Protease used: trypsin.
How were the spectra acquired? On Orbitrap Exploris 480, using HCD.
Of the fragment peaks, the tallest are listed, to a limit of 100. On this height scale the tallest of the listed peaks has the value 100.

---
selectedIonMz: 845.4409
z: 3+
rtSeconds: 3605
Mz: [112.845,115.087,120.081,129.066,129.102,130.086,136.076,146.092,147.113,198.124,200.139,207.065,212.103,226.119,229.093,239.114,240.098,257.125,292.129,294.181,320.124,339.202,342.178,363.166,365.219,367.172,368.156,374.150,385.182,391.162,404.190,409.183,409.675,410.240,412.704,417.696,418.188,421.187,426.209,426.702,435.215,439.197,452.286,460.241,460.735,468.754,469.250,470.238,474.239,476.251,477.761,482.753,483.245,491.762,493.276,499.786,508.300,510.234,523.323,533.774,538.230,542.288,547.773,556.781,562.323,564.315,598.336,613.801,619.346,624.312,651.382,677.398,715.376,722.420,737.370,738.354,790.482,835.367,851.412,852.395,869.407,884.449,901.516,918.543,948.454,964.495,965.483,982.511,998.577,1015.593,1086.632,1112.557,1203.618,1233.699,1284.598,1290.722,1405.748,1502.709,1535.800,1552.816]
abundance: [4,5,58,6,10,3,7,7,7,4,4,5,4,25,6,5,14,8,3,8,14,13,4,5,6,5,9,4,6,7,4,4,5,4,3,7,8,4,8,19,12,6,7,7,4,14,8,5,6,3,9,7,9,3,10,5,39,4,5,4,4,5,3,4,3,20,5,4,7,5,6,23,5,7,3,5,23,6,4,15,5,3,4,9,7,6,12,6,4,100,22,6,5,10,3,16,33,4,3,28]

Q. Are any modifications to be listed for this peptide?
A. Modified: yes (deamidation on N10).

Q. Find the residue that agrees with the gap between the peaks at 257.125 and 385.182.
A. Difference 128.057, in line with glutamine (Q) (residue mass 128.059).

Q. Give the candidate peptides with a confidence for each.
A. QQQKQNNIFN(+0.98)GFAPQILAQAFK (prob. 99%)

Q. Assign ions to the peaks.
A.
Imm-F: 120.081
y(1)-H2O: 129.102
y(1)-NH3: 130.086
y(1): 147.113
internal PQ-CO: 198.124
internal PQ: 226.119
internal NN: 229.093
b(2)-H2O: 239.114
b(2)-NH3: 240.098
b(2): 257.125
y(2): 294.181
internal FN(+0.98)G: 320.124
y(6) 2+: 339.202
internal NNI: 342.178
y(3): 365.219
b(3)-H2O: 367.172
b(3)-NH3: 368.156
b(3): 385.182
internal N(+0.98)GFA: 391.162
internal APQI: 410.240
b(7)-H2O 2+: 426.209
b(7)-NH3 2+: 426.702
b(7) 2+: 435.215
internal PQIL: 452.286
internal QNNI: 470.238
y(4)-NH3: 476.251
b(8)-H2O 2+: 482.753
b(8)-NH3 2+: 483.245
b(8) 2+: 491.762
y(4): 493.276
y(9)-NH3 2+: 499.786
y(9) 2+: 508.300
internal PQILA: 523.323
b(9)-NH3 2+: 556.781
y(5): 564.315
b(10)-H2O 2+: 613.801
b(5)-NH3: 624.312
internal PQILAQ: 651.382
y(6): 677.398
b(6)-H2O: 737.370
b(6)-NH3: 738.354
y(7): 790.482
b(7)-H2O: 851.412
b(7)-NH3: 852.395
y(8)-NH3: 901.516
y(8): 918.543
b(8)-H2O: 964.495
b(8)-NH3: 965.483
b(8): 982.511
y(9): 1015.593
y(10): 1086.632
b(9)-NH3: 1112.557
y(11): 1233.699
b(11)-NH3: 1284.598
y(12): 1290.722
y(13): 1405.748
b(13)-NH3: 1502.709
y(14)-NH3: 1535.800
y(14): 1552.816

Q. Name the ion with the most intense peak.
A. m/z 1015.593 is y(9): the last 9 residues (PQILAQAFK), charge 1+.

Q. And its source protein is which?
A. Cruciferin CRU4 (CRU4, P33522, Brassica napus), residues 208 to 229 (other genes whose proteins hold it: 5).

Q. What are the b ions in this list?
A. b2, b3, b7 and b8.

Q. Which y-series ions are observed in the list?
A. y1, y2, y3, y4, y5, y6, y7, y8, y9, y10, y11, y12, y13 and y14.